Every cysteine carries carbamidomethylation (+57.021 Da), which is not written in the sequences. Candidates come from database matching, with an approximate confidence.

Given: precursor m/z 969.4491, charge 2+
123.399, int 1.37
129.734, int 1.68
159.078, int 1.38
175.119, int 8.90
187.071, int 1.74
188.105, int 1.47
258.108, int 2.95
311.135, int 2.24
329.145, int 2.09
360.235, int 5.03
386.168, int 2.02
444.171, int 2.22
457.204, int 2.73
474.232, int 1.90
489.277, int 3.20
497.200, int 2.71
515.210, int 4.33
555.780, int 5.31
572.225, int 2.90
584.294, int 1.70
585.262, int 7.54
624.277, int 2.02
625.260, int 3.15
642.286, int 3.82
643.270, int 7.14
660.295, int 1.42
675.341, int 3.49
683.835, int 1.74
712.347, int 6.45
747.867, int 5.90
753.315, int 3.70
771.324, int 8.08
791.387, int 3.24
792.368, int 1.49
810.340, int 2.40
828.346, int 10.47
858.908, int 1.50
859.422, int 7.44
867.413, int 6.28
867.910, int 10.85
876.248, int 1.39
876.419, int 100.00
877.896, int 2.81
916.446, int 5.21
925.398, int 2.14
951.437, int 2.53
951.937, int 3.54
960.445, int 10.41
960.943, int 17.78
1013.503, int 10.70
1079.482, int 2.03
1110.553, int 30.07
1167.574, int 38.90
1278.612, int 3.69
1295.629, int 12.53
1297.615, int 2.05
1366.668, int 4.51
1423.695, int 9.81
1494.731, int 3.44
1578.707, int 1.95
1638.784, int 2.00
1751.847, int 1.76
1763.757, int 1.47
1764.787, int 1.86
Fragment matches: y1 at 175.12; y3 at 360.24; y4 at 489.28; y6 at 675.34; y8 at 859.42; y9 at 916.45; y10 at 1013.50; y11 at 1110.55; y11 2+ at 555.78; y12 at 1167.57; y12 2+ at 584.29; y13 at 1295.63; y14 at 1366.67; y14 2+ at 683.84; y15 at 1423.70; y15 2+ at 712.35; y16 at 1494.73; y16 2+ at 747.87; y17 2+ at 791.39; y18 at 1638.78; y19 at 1751.85; y19 2+ at 876.42; b2 at 187.07; b5 at 444.17; b6 at 515.21; b7 at 572.23; b8 at 643.27; b9 at 771.32; b10 at 828.35; b11 at 925.40; b13 at 1079.48; y13-NH3 at 1278.61; y19-H2O 2+ at 867.41; y19-NH3 2+ at 867.91; b6-H2O at 497.20; b8-H2O at 625.26; b9-H2O at 753.32; b10-H2O at 810.34; a2 at 159.08; p-H2O 2+ at 960.45; p-NH3 2+ at 960.94; P(+15.99)GS internal at 258.11; P(+15.99)GSA internal at 329.15; P(+15.99)GSAG internal at 386.17; P(+15.99)GSAGA internal at 457.20
ID: GEP(+15.99)GSAGAQGPPGPSGEEGKR (strong, 90%)
Modifications: oxidation on P3
Calculated mass: 1936.8875 Da
Explained intensity: 90%
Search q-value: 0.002
Protein match: Collagen alpha-2(I) chain (Col1a2, P02466)
Position in protein: 367-387
Order taken from the database: G1-E2, P14-S15, G16-E17, G19-K20

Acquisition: Source species: Rattus norvegicus. Conditions of this sample: material: decellularized polycaprolactone fiber reinforced biotube. Digestion: trypsin. Spectra were recorded on Orbitrap Fusion using HCD fragmentation.